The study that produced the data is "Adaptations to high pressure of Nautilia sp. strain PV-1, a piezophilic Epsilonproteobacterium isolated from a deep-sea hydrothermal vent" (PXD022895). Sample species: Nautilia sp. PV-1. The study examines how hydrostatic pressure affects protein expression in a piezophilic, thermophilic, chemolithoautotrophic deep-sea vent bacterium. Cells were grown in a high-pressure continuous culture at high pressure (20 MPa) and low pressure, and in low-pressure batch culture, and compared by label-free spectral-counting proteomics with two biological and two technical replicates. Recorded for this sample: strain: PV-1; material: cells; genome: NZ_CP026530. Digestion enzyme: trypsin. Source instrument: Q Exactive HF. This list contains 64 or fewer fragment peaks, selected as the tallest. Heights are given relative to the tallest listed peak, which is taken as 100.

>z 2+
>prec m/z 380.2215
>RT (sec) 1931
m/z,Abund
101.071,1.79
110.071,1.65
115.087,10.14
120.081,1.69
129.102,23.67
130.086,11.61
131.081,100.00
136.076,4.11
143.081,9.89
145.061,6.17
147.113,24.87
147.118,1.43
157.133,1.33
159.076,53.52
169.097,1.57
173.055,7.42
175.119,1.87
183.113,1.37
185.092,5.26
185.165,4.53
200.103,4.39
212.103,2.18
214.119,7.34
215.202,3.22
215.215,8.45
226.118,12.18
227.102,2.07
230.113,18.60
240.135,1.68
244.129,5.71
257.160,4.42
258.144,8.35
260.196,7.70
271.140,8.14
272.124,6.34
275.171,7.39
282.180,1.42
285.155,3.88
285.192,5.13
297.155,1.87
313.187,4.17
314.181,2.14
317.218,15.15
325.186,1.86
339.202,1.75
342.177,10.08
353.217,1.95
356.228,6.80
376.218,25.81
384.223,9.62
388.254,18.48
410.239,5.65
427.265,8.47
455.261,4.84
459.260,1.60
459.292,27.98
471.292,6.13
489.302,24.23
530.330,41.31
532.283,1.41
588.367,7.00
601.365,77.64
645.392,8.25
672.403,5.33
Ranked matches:
- NGVITQK 0.99
Chemical formula: C32H58N10O11
Monoisotopic mass: 758.4287 Da
Mass error: -0.3 ppm
Bond coverage: 6 of 6
Order taken from the database: none
Interpreted peaks:
immonium Q: 101.071
y1-18: 129.102
y1-17: 130.086
y1: 147.113
y2-18: 257.160
y2-17: 258.144
b3: 271.140
y2: 275.171
a4: 356.228
y3: 376.218
b4: 384.223
y4-18: 471.292
y4: 489.302
y5: 588.367
y6: 645.392